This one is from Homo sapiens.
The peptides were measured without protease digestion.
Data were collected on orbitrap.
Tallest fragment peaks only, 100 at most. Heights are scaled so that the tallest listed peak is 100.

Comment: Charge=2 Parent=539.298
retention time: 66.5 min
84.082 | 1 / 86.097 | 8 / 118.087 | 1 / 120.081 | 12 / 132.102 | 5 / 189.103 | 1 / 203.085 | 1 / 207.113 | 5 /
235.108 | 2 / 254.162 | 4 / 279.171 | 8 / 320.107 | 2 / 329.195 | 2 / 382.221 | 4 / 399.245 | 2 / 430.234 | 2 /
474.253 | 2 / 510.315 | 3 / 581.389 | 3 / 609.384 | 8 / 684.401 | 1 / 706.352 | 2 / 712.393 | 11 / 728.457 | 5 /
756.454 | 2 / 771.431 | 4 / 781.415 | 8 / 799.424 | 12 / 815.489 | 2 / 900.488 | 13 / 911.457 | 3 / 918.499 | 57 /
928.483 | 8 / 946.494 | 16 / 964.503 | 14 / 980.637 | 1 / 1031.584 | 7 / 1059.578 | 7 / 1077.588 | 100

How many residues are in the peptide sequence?
Peptide length = 9 residues.

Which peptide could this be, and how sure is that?
RPQKVCSFL (99%)

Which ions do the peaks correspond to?
1077.588	precursor
918.499	a8
946.494	b8
120.081	immonium F
799.424	b7
712.393	b6
609.384	b5
279.171	y2
781.415	b7-H2O
86.097	immonium L/I
928.483	b8-H2O
132.102	y1
771.431	a7
382.221	b3
254.162	b2
510.315	b4
581.389	a5
684.401	a6
84.082	immonium K-NH3

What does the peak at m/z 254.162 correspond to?
The m/z 254.162 peak is b2, meaning the first 2 residues (RP), charge 1+.

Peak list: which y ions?
y1 and y2.

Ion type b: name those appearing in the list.
b2, b3, b4, b5, b6, b7 and b8.

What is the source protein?
Guanine nucleotide-binding protein G(I)/G(S)/G(O) subunit gamma-5B (GNG5B, A0A804HLA8), residues 60 to 68 (other genes whose proteins hold it: 1).